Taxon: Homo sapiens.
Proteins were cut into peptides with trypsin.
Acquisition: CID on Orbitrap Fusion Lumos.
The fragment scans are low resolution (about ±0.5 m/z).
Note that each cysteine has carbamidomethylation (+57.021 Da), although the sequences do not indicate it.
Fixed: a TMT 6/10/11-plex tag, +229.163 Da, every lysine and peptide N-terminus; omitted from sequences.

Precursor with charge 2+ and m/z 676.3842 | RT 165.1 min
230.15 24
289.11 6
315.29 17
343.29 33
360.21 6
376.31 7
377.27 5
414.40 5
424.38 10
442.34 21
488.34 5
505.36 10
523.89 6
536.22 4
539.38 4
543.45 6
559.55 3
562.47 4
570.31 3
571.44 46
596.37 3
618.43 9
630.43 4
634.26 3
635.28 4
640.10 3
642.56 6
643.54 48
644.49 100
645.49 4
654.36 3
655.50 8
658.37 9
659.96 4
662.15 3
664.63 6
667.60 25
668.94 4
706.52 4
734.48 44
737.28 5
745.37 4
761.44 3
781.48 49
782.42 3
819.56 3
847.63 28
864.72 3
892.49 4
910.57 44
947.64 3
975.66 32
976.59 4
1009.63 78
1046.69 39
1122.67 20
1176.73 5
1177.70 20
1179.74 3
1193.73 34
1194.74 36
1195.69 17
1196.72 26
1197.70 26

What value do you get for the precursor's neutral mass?
First m/z − 1.00728, then × 2: 1350.754 Da.

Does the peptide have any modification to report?
The answer is no.

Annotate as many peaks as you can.
m/z 377.27: y(3)
m/z 505.36: y(4)
m/z 618.43: y(5)
m/z 781.48: y(6)
m/z 910.57: y(7)
m/z 1009.63: y(8)
m/z 343.29: b(1)
m/z 442.34: b(2)
m/z 571.44: b(3)
m/z 734.48: b(4)
m/z 847.63: b(5)
m/z 975.66: b(6)
m/z 1046.69: b(7)
m/z 1177.70: b(8)
m/z 289.11: y(2)-NH3
m/z 360.21: y(3)-NH3
m/z 488.34: y(4)-NH3
m/z 892.49: y(7)-H2O
m/z 424.38: b(2)-H2O
m/z 315.29: a(1)
m/z 414.40: a(2)
m/z 543.45: a(3)
m/z 706.52: a(4)
m/z 819.56: a(5)
m/z 947.64: a(6)
m/z 667.60: p-H2O^2
m/z 782.42: y(6) iso1
m/z 976.59: b(6) iso1

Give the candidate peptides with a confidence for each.
LVEYLQAMR
Chance of being right: 99%

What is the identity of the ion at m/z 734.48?
Assignment for m/z 734.48: b(4), i.e. the first 4 residues (LVEY), charge 1+.

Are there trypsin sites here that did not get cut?
No missed cleavages.

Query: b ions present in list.
b1, b2, b3, b4, b5, b6, b7 and b8.

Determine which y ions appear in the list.
y3, y4, y5, y6, y7 and y8.